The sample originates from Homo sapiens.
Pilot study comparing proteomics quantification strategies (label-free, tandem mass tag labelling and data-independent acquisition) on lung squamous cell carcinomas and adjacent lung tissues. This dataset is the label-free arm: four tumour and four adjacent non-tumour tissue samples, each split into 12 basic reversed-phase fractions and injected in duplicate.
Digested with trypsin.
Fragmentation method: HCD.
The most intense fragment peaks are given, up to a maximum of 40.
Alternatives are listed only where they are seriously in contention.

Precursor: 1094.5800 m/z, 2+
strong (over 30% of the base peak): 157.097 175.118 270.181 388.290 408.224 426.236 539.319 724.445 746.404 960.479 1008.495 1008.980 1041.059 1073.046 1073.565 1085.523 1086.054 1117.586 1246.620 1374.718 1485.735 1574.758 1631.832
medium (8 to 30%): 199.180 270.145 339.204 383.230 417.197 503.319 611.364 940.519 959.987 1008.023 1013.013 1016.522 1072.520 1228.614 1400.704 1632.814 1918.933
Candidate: (+43.01)-IISSIEQKEENKGGEDKLK
Confidence in the match: firm, 99%
Next best: nothing close
Mods: carbamylation on the N-terminus
Molecular formula: C92H158N26O35
Precursor error: +3.3 ppm
Matched intensity: 53%
Bonds covered: 9 of 18
Protein: 14-3-3 protein epsilon (YWHAE, P62258)
Position in protein: 62-80
Observed mass: 2187.145 Da
Labelled peaks: {"y3 +KLK": 388.29, "y4 +D": 503.32, "y7 +GGE": 746.40, "y10 +ENK": 1117.59, "y11 +E": 1246.62, "y12 +K": 1374.72, "y14 +EQ": 1631.83, "y17 2+ +SSI": 959.99, "y18 2+ +I": 1016.52, "b1 +(+43.01)-I": 157.10, "b2 +I": 270.18, "y11-H2O": 1228.61, "y13-NH3": 1485.74, "y18-NH3 2+": 1008.02, "b3-H2O": 339.20, "b4-H2O": 426.24, "b5-H2O": 539.32, "b18-NH3 2+": 1013.01, "precursor-NH3 2+": 1086.05, "int(SSIE)": 417.20}